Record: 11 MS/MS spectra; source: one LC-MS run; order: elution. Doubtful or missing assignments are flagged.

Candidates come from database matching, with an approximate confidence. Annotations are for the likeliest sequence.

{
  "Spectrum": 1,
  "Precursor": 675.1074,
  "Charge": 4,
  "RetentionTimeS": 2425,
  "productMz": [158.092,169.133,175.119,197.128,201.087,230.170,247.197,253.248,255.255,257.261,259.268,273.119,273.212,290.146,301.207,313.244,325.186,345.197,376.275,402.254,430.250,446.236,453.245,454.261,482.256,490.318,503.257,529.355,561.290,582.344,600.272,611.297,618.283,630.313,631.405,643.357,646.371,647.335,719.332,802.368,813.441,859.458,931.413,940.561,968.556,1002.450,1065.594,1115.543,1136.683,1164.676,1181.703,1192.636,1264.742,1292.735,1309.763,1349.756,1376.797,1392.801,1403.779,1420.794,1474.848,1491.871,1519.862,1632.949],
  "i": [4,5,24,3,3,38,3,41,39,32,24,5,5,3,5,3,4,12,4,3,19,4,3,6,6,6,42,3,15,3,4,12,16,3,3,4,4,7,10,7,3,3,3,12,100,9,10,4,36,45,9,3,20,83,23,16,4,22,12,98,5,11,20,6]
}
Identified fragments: 968.556 b4, 1420.794 b8, 1292.735 b7, 1164.676 b6, 503.257 y5, 230.170 whole tag, 1136.683 a6, 175.119 y1, 1392.801 a8, 1264.742 a7, 1519.862 b9, 940.561 a4, 611.297 b3, 345.197 b1, 1403.779 b8-NH3, 1491.871 a9, 1632.949 b10, 482.256 b2, 454.261 a2, 169.133 int PV-CO, 273.119 y2-NH3, 158.092 y1-NH3, 325.186 int PVQ, 446.236 y4, 600.272 y6-NH3, 197.128 int PV, 290.146 y2, 201.087 int AE, 453.245 int PVQQ
Sequence: [+229.1629]-DHEK[+229.1629]PVQQVIAEM[+15.9949]TNGGVDR
Certainty: 0.99

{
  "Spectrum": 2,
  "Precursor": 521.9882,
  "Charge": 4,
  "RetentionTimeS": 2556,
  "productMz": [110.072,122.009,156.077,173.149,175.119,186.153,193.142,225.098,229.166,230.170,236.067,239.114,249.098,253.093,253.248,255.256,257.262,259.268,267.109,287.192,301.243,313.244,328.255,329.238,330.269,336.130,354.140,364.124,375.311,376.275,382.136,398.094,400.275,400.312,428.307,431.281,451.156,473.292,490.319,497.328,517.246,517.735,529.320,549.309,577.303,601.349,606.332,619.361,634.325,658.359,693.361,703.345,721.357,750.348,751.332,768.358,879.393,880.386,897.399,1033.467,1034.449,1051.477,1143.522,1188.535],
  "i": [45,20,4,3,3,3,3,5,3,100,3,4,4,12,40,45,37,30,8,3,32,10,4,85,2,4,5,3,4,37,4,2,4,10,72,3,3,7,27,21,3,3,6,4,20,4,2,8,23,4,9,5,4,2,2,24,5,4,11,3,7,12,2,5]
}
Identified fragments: 230.170 whole tag, 329.238 b1, 428.307 b2, 110.072 imm H, 376.275 y1, 301.243 a1, 490.319 y2, 768.358 y4, 634.325 b4, 577.303 b3, 1051.477 b8, 253.093 int DH, 897.399 y5, 400.312 a2, 693.361 a5, 267.109 int HE, 619.361 y3, 473.292 y2-NH3, 703.345 b5-H2O, 1188.535 b9, 354.140 int TDH, 879.393 y5-H2O, 225.098 int DH-CO, 249.098 int HE-H2O, 721.357 b5, 382.136 int DHE, 549.309 a3, 239.114 int HE-CO, 336.130 int TDH-H2O, 601.349 y3-H2O, 1033.467 b8-H2O, 517.735 y6++, 364.124 int DHE-H2O, 750.348 y4-H2O, 606.332 a4, 751.332 y4-NH3
Sequence: [+229.1629]-VVC[+45.9877]GSNTDHEC[+45.9877]ENK[+229.1629]
Certainty: 0.90

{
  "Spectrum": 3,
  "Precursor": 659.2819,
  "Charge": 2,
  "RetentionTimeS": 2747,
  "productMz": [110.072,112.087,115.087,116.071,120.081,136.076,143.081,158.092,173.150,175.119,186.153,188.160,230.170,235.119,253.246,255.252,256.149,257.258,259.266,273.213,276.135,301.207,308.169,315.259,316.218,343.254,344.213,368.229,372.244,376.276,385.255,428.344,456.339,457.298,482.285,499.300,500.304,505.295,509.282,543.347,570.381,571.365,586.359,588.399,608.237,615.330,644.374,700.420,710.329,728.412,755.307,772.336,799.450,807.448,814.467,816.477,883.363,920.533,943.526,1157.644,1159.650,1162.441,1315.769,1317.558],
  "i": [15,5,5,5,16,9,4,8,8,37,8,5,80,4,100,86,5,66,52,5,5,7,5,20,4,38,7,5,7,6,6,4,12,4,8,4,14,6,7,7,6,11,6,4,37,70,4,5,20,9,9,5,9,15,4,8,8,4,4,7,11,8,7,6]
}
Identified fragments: 230.170 whole tag, 608.237 b3, 175.119 y1, 710.329 y5, 120.081 imm F, 755.307 b4, 883.363 b5, 158.092 y1-NH3, 344.213 b1, 1317.558 precursor, 112.087 imm R-NH3, 316.218 a1
Sequence: [+229.1629]-NC[+45.9877]DFQMER
Certainty: 0.90
Probable co-eluting peptide: [+229.1629]-AAQDIAAADLPSTHPIR, charge 3, m/z 659.36; its peaks: 372.244 b2, 385.255 y3, 500.304 b3, 615.330 b4, 728.412 b5, 799.450 b6, 807.448 y7, 920.533 y8

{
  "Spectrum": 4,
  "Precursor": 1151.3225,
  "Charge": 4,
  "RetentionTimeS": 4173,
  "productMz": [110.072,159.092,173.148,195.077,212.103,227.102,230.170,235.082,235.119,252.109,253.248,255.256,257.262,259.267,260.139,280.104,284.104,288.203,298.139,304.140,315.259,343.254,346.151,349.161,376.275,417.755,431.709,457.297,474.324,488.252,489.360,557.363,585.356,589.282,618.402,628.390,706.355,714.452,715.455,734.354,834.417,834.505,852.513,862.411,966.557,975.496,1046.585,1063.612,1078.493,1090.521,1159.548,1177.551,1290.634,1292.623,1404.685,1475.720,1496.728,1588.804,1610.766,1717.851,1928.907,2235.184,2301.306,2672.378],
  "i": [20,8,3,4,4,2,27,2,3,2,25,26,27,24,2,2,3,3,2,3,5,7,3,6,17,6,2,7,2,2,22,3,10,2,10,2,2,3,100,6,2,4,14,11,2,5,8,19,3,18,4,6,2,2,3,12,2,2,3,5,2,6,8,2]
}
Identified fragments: 715.455 y4, 230.170 whole tag, 489.360 y2, 110.072 imm H, 1063.612 y7, 1090.521 b7, 376.275 y1, 852.513 y5, 1475.720 b11, 862.411 b5, 585.356 b3, 618.402 y3, 159.092 imm W, 1046.585 y7-NH3, 457.297 b2, 343.254 b1, 1177.551 b8, 349.161 int PNH, 417.755 y5-H2O++, 734.354 b4, 315.259 a1, 975.496 b6, 1717.851 b13, 1159.548 b8-H2O, 834.505 y5-H2O, 212.103 int NP, 1404.685 b10, 557.363 a3, 235.119 int HP, 227.102 int EP, 1290.634 b9, 706.355 a4, 1588.804 b12, 834.417 a5, 966.557 y6, 1496.728 b25-NH3++, 252.109 int NH
Sequence: [+229.1629]-LNQC[+45.9877]QLDSINALEPDHRVESEAGLTETWNPNHPELK[+229.1629]
Certainty: 0.90

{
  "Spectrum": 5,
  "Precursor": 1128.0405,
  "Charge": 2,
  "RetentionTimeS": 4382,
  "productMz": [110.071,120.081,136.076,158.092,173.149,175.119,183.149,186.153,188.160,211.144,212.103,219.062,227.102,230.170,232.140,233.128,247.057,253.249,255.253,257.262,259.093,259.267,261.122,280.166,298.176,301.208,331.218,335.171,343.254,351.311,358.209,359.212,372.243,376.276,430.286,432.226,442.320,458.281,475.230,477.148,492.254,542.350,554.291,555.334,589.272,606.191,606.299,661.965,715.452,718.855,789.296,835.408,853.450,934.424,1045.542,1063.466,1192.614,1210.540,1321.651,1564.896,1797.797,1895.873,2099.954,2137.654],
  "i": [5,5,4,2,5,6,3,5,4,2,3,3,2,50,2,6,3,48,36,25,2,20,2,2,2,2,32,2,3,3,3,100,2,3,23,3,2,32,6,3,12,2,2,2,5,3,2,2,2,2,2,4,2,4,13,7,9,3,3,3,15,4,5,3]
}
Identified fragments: 359.212 b1, 230.170 whole tag, 458.281 b2, 331.218 a1, 430.286 a2, 1797.797 y16, 1045.542 y10, 492.254 y4, 1192.614 y11, 1063.466 b7, 175.119 y1, 475.230 y4-NH3, 233.128 int PY-CO, 589.272 y5-NH3, 120.081 imm F, 934.424 b6, 835.408 y8, 136.076 imm Y, 1210.540 b8, 477.148 int PC[+45.9877]TE, 183.149 int PL-CO, 1321.651 y12, 212.103 int NP, 219.062 int PC[+45.9877]-CO, 606.191 int PC[+45.9877]TEE, 247.057 int PC[+45.9877], 232.140 y2, 211.144 int PL, 606.299 y5, 261.122 int PY, 158.092 y1-NH3, 555.334 b3, 554.291 int PLSAAN, 280.166 int PLS-H2O, 298.176 int PLS, 259.093 int EE
Sequence: [+229.1629]-EVPC[+45.9877]TEEFPLSAANPYGR
Certainty: 0.90

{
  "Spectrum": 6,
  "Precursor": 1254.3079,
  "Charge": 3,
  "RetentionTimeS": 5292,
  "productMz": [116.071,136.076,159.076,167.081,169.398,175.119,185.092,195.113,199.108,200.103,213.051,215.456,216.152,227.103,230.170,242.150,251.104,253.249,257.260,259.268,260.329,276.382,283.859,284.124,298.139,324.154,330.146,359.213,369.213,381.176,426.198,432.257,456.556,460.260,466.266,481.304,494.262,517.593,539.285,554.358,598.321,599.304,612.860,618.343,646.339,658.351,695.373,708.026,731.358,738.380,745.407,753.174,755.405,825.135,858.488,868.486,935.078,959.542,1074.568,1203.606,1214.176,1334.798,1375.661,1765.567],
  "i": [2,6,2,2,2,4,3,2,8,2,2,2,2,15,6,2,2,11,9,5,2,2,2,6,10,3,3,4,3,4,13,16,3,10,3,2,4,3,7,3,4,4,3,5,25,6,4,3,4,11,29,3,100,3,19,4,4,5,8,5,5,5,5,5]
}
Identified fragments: 755.405 y7, 745.407 b4, 646.339 b3, 858.488 b5, 432.257 y4, 227.103 int PE, 426.198 int PEAQ, 738.380 y7-NH3, 298.139 int PEA, 460.260 b2, 199.108 int PE-CO, 1074.568 b7, 539.285 int PEAQL, 658.351 y6, 136.076 imm Y, 230.170 whole tag, 284.124 int PEG, 1203.606 b8, 959.542 b6, 618.343 a3, 494.262 int PPEGI, 175.119 y1, 359.213 b1, 868.486 y8, 381.176 int PPEG, 369.213 int SAIP, 324.154 int PPE, 185.092 int SP, 251.104 int SY, 242.150 int QL, 167.081 int SP-H2O, 195.113 int PP, 200.103 int AQ, 159.076 int SA
Sequence: [+229.1629]-ETWVLTDEGNSYTTLGSPEAQLISAIPPEGISR
Certainty: 0.90

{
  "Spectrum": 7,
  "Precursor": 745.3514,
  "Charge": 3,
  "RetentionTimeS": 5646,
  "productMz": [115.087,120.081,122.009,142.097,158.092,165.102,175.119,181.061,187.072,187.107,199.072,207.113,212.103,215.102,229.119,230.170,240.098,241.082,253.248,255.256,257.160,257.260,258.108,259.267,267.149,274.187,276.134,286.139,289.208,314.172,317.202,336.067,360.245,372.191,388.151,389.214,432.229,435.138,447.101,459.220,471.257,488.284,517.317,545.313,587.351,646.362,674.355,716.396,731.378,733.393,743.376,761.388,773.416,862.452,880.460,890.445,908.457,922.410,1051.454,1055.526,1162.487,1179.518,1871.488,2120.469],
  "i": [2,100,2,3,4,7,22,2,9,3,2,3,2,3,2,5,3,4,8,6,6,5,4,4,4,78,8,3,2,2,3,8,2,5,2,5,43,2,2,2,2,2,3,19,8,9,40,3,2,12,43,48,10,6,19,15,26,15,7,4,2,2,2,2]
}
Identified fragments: 120.081 imm F, 274.187 y2, 761.388 b5, 743.376 b5-H2O, 432.229 b2, 674.355 b4, 908.457 b6, 175.119 y1, 545.313 b3, 880.460 a6, 922.410 y8, 890.445 b6-H2O, 733.393 a5, 773.416 y7, 187.072 int GE, 646.362 a4, 587.351 y5, 276.134 int FQ, 336.067 int EC[+45.9877]G, 1051.454 y9, 257.160 y2-NH3, 230.170 whole tag, 372.191 y3-NH3, 389.214 y3, 258.108 int QE, 158.092 y1-NH3, 1055.526 b7, 187.107 int VD-CO, 517.317 a3, 240.098 int QE-H2O, 286.139 int GEV, 716.396 y6, 215.102 int VD, 317.202 b1, 488.284 y4, 435.138 int C[+45.9877]GEV, 314.172 int VVD, 1162.487 y10-NH3, 471.257 y4-NH3, 289.208 a1, 229.119 int DI, 1179.518 y10
Sequence: [+229.1629]-SDIESFFQEC[+45.9877]GEVVDVR
Certainty: 0.90

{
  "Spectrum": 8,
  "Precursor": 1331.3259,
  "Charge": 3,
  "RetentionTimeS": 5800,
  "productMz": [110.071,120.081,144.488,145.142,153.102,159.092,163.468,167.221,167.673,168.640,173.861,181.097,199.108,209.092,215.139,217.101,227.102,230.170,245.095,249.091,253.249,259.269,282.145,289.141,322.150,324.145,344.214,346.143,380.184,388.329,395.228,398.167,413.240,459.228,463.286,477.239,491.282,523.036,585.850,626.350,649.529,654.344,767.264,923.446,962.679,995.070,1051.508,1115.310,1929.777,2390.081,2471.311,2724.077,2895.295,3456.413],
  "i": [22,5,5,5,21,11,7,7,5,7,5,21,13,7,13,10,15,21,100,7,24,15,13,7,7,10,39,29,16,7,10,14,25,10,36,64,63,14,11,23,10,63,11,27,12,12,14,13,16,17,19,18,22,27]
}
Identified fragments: 477.239 y4, 654.344 b3, 491.282 b2, 344.214 b1, 463.286 a2, 346.143 int PM[+15.9949]T, 923.446 b6, 413.240 y4-CH4SO, 626.350 a3, 110.071 imm H, 230.170 whole tag, 380.184 y3, 1051.508 b7, 398.167 int PGDQ, 215.139 y2-H2O, 159.092 imm W, 459.228 y4-H2O, 120.081 imm F
Sequence: [+229.1629]-NFYPGDQLPIWHDELEAHDSLLDIIGAPEPM[+15.9949]TI
Certainty: 0.60

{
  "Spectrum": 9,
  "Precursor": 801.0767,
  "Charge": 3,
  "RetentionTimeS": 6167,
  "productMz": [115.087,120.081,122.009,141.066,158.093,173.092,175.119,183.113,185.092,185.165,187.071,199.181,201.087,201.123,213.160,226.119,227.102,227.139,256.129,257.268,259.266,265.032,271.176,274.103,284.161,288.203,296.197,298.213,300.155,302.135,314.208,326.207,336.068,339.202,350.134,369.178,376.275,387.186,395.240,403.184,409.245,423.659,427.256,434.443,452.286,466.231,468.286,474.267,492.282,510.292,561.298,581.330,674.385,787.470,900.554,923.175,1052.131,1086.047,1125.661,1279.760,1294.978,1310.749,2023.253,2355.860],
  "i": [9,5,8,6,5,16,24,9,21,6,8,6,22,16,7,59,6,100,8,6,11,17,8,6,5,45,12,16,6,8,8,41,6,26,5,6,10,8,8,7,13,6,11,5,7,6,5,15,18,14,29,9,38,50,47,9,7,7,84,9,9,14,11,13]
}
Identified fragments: 227.139 b2, 1125.661 y10, 226.119 int PQ, 787.470 y7, 900.554 y8, 288.203 y2, 326.207 b3, 674.385 y6, 561.298 y5, 339.202 int PQL, 175.119 y1, 201.087 int AE, 265.032 int C[+45.9877]D, 173.092 int TA, 201.123 int VT, 298.213 a3, 474.267 y4, 510.292 b5-H2O, 1310.749 y12, 409.245 b4-H2O, 296.197 int LVT-H2O, 427.256 b4, 183.113 int VT-H2O, 581.330 b6-H2O, 187.071 int DA, 387.186 int LSGE, 271.176 y2-NH3, 302.135 int TAE, 314.208 int LVT, 213.160 int LV, 452.286 int PQLI, 403.184 int TTAE, 336.068 int C[+45.9877]DA, 300.155 int AEV, 274.103 int SGE, 185.165 int LV-CO, 158.093 y1-NH3
Sequence: [+42.0106]-ALVTTAEVC[+45.9877]DANPQLILSGELR
Certainty: 0.90

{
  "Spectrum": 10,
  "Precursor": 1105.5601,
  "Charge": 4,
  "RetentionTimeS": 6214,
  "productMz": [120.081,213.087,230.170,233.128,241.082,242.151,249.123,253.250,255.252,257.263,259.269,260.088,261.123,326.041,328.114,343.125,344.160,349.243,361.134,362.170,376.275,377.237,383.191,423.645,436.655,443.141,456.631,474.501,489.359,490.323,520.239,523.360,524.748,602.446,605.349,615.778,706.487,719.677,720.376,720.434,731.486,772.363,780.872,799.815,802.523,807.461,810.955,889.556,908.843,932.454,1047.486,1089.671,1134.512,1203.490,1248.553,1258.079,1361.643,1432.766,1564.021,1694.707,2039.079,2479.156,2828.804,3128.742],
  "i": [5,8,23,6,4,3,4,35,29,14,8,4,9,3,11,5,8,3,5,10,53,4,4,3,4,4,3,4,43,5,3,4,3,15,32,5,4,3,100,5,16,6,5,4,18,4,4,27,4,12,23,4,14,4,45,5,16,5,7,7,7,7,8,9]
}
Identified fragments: 720.376 b4, 376.275 y1, 1248.553 b9, 489.359 y2, 605.349 b3, 889.556 y6, 230.170 whole tag, 1047.486 b7, 802.523 y5, 731.486 y4, 1361.643 b10, 602.446 y3, 1134.512 b8, 932.454 b6, 328.114 int DDP, 362.170 int TPY, 261.123 int PY, 213.087 int DP, 344.160 int TPY-H2O, 233.128 int PY-CO, 361.134 int TSGD, 120.081 imm F, 490.323 b2, 1089.671 y8, 443.141 int DDPD, 260.088 int SGD, 377.237 b1, 249.123 int TF, 520.239 int PYTSA, 242.151 int IQ, 349.243 a1
Sequence: [+229.1629]-FLDDPDDSNIQAVTSGDTPYTSAATFEELSLSAELLK[+229.1629]
Certainty: 0.90

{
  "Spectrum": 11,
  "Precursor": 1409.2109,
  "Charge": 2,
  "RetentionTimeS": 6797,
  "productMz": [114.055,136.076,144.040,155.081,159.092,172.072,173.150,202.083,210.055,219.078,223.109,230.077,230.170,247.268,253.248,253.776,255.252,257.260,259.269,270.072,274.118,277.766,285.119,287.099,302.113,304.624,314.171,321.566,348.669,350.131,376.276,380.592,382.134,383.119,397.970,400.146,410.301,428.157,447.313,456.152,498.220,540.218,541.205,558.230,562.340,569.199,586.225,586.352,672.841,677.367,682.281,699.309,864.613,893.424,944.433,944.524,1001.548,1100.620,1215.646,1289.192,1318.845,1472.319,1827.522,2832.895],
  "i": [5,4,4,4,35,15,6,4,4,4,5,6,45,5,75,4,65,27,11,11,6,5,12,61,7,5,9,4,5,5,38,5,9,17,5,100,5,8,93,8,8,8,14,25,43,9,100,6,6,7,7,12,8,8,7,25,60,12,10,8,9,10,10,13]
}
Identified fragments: 586.225 b5, 400.146 b4, 447.313 y2, 287.099 int GND, 1001.548 y8, 230.170 whole tag, 562.340 y3, 376.276 y1, 159.092 imm W, 558.230 a5, 944.524 y7, 383.119 b4-NH3, 172.072 int GN, 699.309 b6, 285.119 b3, 1100.620 y9, 1215.646 y10, 569.199 b5-NH3, 382.134 b4-H2O, 314.171 int LEA, 498.220 int PGLDD, 682.281 b6-NH3, 677.367 y4, 302.113 int DW, 274.118 int DW-CO, 230.077 int ND, 114.055 b1, 202.083 int NS, 155.081 int GP, 136.076 imm Y
Sequence: [+42.0106]-AGNDWLNSYLEAILDVGPGLDDAK[+229.1629]
Certainty: 0.99

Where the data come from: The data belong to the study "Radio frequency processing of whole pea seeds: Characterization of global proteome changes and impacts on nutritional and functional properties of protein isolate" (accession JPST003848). The origin of the sample is Lathyrus oleraceus subsp. oleraceus. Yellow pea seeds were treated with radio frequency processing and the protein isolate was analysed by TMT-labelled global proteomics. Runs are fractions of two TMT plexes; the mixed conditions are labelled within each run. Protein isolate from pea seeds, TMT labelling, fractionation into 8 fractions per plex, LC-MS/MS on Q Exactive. Recorded for this sample: material: seed protein isolate. Proteolysis was carried out with trypsin. MS instrument: Q Exactive.